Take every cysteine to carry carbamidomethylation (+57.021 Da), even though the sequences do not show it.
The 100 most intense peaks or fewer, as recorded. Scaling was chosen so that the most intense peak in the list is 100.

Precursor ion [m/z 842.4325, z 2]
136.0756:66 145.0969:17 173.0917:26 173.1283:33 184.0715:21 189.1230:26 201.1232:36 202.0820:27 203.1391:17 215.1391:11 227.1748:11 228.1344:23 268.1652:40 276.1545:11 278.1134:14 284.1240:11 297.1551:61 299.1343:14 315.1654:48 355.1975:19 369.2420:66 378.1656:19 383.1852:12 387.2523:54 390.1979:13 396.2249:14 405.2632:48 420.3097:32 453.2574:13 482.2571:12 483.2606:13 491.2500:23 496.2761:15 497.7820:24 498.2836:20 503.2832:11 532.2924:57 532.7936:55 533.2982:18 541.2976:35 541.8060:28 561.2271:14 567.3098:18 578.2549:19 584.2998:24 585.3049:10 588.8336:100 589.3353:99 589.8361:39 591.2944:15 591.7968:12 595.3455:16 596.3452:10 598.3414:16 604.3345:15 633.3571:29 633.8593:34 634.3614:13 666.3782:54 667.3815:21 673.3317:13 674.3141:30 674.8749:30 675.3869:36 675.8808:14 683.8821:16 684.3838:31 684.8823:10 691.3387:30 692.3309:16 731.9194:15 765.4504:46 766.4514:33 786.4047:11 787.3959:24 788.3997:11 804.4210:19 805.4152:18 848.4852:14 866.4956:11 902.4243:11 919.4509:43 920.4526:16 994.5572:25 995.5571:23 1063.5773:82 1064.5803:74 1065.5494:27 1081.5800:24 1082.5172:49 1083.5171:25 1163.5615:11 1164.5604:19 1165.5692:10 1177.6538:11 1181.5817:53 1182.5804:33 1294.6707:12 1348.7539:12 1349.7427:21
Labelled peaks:
| m/z | ion |
|---|---|
| 136.0756 | Imm-Y |
| 297.1551 | internal INS-H2O |
| 1181.5817 | b10 |
| 1082.5172 | b9 |
| 315.1654 | internal INS |
| 919.4509 | b8 |
| 1182.5804 | b10 13C |
| 674.3141 | b6-NH3 |
| 691.3387 | b6 |
| 189.1230 | y2 |
| 173.0917 | b2 |
| 1083.5171 | b9 13C |
| 787.3959 | b7-NH3 |
| 491.2500 | internal LDYV |
| 1164.5604 | b10-NH3 |
| 378.1656 | internal DYV |
| 804.4210 | b7 |
| 578.2549 | b5 |
| 145.0969 | a2 |
| 920.4526 | b8 13C |
| 561.2271 | b5-NH3 |
| 673.3317 | b6-H2O |
| 390.1979 | y4 |
| 1294.6707 | b11 |
| 1163.5615 | b10-H2O |
| 902.4243 | b8-NH3 |
| 276.1545 | y3 |
| 503.2832 | y5 |
| 788.3997 | b7-NH3 13C |
| 1165.5692 | b10-NH3 13C |
Proposed peptide: TAYNQLLDYVINSLG [0.99]
PTMs: none
Matched intensity: 28%
Measured neutral mass: 1682.850 Da
Peptide ends: one end was not made by the enzyme
Residues the ladder does not order: T1-A2, Y3-Q5, L14-G15

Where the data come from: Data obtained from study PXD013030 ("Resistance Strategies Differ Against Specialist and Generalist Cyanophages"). Protein digestion was performed with trypsin. Instrument: Q Exactive, HCD.